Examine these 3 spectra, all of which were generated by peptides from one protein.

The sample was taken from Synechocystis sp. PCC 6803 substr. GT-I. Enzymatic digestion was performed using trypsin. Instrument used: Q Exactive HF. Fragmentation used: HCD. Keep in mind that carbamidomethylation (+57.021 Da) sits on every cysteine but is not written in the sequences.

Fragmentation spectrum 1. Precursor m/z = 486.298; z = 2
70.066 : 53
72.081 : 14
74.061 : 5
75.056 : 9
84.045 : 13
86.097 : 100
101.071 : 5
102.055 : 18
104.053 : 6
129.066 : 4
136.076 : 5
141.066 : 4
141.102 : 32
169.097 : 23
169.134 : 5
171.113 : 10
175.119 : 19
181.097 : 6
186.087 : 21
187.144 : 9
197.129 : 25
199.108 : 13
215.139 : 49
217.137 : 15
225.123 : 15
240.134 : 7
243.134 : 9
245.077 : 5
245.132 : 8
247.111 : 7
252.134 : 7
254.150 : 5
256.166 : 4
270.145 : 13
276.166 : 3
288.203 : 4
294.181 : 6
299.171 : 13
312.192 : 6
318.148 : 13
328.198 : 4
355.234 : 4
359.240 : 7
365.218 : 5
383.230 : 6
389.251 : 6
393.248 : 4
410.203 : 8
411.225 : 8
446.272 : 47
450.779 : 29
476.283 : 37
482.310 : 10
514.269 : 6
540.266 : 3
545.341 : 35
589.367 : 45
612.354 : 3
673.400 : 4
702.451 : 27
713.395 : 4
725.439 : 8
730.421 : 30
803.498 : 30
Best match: APTLLSLTR, probability 0.99
Peak identities: {"imm P": 70.066, "imm T": 74.061, "imm L/I": 86.097, "a2": 141.102, "b2": 169.097, "PT-28 internal": 171.113, "y1": 175.119, "PT-18 internal": 181.097, "TL-28 internal": 187.144, "TL-18 internal": 197.129, "PT internal": 199.108, "TL internal": 215.139, "b3-18": 252.134, "b3": 270.145, "y2": 276.166, "PTL-18 internal": 294.181, "PTL internal": 312.192, "a4": 355.234, "b4-18": 365.218, "b4": 383.230, "y3": 389.251, "y7-18^2": 393.248, "y8^2": 450.779, "y4": 476.283, "y5": 589.367, "y6": 702.451, "y7": 803.498}

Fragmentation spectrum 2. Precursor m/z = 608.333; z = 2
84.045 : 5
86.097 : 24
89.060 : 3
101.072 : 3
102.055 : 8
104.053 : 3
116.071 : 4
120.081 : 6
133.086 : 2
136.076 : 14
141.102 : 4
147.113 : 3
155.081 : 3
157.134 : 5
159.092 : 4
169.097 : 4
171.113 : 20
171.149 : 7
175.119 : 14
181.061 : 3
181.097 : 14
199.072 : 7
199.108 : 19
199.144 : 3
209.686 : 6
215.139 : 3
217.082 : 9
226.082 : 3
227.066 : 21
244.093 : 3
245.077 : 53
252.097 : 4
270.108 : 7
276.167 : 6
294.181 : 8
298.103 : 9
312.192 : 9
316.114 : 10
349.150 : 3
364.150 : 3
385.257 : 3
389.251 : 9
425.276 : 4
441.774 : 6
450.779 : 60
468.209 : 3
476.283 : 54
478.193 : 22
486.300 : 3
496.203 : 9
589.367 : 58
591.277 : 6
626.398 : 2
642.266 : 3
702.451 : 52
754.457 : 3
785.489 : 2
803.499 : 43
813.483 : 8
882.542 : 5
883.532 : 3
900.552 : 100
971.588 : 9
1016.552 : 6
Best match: EN(+0.98)APTLLSLTR, probability 0.98
Peak identities: {"imm E-18": 84.045, "imm L/I": 86.097, "a1": 102.055, "AP-28 internal": 141.102, "AP internal": 169.097, "PT-28 internal": 171.113, "y1": 175.119, "PT-18 internal": 181.097, "PT internal": 199.108, "TL internal": 215.139, "a2": 217.082, "b2-18": 227.066, "b2": 245.077, "y2": 276.167, "PTL-18 internal": 294.181, "b3-18": 298.103, "PTL internal": 312.192, "b3": 316.114, "y3": 389.251, "PTLL internal": 425.276, "y8-18^2": 441.774, "y8^2": 450.779, "y4": 476.283, "y9^2": 486.300, "b5-18": 496.203, "y5": 589.367, "y6": 702.451, "y7-18": 785.489, "y7": 803.499, "y8-18": 882.542, "y8-17": 883.532, "y8": 900.552, "y9": 971.588}

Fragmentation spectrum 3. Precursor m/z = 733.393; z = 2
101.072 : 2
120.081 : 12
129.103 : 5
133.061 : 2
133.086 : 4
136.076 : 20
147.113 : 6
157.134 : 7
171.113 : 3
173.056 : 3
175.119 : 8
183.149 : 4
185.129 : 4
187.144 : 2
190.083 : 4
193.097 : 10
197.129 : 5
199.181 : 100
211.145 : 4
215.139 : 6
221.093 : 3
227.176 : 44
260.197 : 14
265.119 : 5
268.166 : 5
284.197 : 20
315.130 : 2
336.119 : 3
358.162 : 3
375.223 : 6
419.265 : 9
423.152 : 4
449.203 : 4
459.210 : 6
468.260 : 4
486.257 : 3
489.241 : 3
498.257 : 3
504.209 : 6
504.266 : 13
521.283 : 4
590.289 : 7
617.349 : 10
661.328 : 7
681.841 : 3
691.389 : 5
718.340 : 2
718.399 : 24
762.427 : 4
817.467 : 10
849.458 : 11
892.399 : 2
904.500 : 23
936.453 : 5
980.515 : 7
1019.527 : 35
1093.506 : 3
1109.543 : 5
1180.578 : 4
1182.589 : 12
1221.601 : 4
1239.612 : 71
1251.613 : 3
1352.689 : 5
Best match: LLGYDSVTIEDIK, probability 0.99
Peak identities: {"y1-18": 129.103, "imm Y": 136.076, "y1": 147.113, "LG internal": 171.113, "TI-28 internal": 187.144, "GY-28 internal": 193.097, "TI-18 internal": 197.129, "a2": 199.181, "TI internal": 215.139, "GY internal": 221.093, "b2": 227.176, "y2": 260.197, "b3": 284.197, "GYD internal": 336.119, "IED internal": 358.162, "y3": 375.223, "GYDS internal": 423.152, "LGYD internal": 449.203, "TIED internal": 459.210, "y4-18": 486.257, "y4": 504.266, "y5": 617.349, "y6": 718.399, "y7": 817.467, "y8": 904.500, "y9": 1019.527, "y10": 1182.589, "y11-18": 1221.601, "y11": 1239.612, "y12": 1352.689}

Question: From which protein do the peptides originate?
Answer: Transketolase (tktA, P73282).

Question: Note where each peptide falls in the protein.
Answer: LLGYDSVTIEDIK (82-94), ENAPTLLSLTR (518-528), APTLLSLTR (520-528).

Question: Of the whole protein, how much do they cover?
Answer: Out of 670 residues, 24; that is 4%.